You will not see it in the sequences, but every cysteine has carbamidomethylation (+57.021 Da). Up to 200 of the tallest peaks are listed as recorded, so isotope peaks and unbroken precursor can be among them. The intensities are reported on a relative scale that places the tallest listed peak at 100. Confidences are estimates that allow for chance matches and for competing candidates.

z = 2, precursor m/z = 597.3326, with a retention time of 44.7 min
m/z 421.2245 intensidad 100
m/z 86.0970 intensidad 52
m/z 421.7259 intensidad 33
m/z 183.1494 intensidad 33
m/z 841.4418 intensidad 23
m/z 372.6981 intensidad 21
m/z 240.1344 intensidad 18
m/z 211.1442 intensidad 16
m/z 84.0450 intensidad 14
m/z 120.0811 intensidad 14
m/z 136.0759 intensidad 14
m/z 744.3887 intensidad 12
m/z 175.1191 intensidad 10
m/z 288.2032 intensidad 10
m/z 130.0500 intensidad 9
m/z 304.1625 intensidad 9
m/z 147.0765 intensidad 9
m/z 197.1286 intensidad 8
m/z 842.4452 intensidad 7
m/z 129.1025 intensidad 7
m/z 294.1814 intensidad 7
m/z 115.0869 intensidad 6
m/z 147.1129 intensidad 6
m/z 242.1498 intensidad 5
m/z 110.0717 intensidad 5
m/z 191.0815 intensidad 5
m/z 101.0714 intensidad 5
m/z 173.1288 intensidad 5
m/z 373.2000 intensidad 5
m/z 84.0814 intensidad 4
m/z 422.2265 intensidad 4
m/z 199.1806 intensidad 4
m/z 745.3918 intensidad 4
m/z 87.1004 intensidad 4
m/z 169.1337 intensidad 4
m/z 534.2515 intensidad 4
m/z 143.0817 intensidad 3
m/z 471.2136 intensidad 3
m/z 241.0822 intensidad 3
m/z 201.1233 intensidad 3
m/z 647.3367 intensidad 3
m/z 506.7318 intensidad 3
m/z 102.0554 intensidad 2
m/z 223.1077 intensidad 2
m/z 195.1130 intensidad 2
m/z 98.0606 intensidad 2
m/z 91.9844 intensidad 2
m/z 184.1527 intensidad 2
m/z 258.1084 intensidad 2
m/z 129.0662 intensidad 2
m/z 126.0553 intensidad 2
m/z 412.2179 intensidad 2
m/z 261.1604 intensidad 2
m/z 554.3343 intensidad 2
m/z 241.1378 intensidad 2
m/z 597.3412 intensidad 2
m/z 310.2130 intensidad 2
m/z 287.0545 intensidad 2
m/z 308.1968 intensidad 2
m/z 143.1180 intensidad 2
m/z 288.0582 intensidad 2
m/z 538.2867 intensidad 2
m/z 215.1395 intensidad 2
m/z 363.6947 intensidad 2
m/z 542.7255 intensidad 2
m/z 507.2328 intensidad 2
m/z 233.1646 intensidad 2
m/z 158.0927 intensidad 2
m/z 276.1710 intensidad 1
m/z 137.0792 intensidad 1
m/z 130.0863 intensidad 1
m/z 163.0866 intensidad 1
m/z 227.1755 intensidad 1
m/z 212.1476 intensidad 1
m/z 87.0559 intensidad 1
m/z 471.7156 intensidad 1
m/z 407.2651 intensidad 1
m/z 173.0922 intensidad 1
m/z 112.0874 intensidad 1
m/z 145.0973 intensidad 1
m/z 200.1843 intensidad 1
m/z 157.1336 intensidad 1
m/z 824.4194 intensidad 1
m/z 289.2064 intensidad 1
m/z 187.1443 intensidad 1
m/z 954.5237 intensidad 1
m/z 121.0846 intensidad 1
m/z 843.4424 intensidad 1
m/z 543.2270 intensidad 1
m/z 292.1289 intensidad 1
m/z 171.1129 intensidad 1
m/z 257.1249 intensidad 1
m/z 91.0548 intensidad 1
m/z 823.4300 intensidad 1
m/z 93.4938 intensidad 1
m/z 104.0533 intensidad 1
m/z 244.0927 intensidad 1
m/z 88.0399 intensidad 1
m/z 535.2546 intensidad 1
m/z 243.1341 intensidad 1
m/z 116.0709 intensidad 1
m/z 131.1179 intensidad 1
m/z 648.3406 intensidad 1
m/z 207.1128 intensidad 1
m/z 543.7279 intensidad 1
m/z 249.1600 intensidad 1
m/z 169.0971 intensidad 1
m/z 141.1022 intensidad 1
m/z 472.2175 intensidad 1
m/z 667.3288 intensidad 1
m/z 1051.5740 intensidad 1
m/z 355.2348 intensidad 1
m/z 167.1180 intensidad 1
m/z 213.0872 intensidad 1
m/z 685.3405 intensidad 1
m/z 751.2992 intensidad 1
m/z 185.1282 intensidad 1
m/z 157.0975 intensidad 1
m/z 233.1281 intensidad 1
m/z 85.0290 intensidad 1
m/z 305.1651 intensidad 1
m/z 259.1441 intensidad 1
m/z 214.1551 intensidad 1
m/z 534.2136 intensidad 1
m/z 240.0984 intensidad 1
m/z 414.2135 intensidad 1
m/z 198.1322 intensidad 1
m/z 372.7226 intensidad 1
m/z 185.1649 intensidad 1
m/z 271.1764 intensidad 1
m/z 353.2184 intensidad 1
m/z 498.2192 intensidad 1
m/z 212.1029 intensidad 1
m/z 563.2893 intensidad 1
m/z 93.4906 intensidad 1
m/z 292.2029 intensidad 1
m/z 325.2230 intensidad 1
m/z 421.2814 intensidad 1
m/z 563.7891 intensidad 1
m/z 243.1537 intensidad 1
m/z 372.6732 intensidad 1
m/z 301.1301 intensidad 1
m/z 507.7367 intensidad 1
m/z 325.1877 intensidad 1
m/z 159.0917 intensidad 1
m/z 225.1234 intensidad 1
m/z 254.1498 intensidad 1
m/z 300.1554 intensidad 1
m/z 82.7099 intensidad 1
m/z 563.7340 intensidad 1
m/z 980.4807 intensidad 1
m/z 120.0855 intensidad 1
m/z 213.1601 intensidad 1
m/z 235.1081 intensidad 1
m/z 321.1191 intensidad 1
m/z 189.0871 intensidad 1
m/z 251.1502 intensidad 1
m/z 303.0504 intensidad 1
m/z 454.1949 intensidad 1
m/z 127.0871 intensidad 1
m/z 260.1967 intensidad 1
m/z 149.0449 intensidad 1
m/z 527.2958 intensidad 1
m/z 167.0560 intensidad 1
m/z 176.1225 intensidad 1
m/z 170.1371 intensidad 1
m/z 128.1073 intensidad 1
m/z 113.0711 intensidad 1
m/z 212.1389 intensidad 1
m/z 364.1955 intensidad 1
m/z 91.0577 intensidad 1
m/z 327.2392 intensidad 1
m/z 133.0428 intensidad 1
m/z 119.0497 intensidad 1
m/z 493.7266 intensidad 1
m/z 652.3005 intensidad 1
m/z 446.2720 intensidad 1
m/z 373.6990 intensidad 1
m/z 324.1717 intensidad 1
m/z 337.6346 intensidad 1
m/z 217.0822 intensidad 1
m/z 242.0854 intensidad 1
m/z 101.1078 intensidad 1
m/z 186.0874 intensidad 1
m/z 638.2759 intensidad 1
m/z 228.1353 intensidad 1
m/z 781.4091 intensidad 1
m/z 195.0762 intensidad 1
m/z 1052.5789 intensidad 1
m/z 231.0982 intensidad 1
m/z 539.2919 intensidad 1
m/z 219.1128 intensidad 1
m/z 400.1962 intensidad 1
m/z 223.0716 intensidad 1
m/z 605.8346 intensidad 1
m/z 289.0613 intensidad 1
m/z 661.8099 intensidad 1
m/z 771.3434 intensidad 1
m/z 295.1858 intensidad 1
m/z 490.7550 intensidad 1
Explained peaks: 421.2245: y7^2, 86.0970: Imm-L/I, 421.7259: y7^2 isotope, 183.1494: int PL-28, 841.4418: y7, 372.6981: y6^2, 240.1344: b2, 211.1442: int PL, 84.0450: Imm-E-18, 744.3887: y6, 175.1191: y1, 304.1625: y2, 197.1286: int LT-18, 842.4452: y7 isotope, 115.0869: a1, 373.2000: y6^2 isotope, 422.2265: y7^2 2nd isotope, 745.3918: y6 isotope, 87.1004: Imm-L/I isotope, 534.2515: y4, 143.0817: b1, 647.3367: y5, 102.0554: Imm-E, 195.1130: int PP, 184.1527: int PL-28 isotope, 412.2179: y7-18^2, 241.1378: b2 isotope, 308.1968: int PLP, 538.2867: int PPLTE, 215.1395: int LT, 363.6947: y6-18^2, 158.0927: y1-17, 212.1476: int PL isotope, 112.0874: Imm-R-17, 824.4194: y7-17, 187.1443: int LT-28, 954.5237: y8, 843.4424: y7 2nd isotope, 823.4300: y7-18, 535.2546: y4 isotope, 648.3406: y5 isotope, 667.3288: int PPLTEE, 1051.5740: y9, 167.1180: int PP-28, 213.0872: int TE-18, 305.1651: y2 isotope, 198.1322: int LT-18 isotope, 353.2184: b3, 325.2230: a3, 421.2814: int LPPL, 176.1225: y1 isotope, 212.1389: a2, 364.1955: y6-18^2 isotope, 373.6990: y6^2 2nd isotope, 324.1717: y5^2, 1052.5789: y9 isotope, 231.0982: int TE, 539.2919: int PPLTE isotope
Top candidate: [+43.0058]-VPLPPLTEER (0.85); else something else (0.15)
Mods: carbamylation on the N-terminus | Formula: C53H88N14O17 | Monoisotopic mass: 1192.6452 Da | Precursor error: +4.6 ppm | Matched intensity: 66% | From protein: Ribosome-recycling factor (frr, A0A191W5U5) | Measured neutral mass: 1192.651 Da | Residues whose order the peaks leave open: T7-E8

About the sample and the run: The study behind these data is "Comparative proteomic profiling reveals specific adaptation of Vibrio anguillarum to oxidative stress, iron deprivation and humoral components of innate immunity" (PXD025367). Sampled organism(s): Vibrio anguillarum. The enzyme used for digestion was trypsin. Measured on Q Exactive (HCD).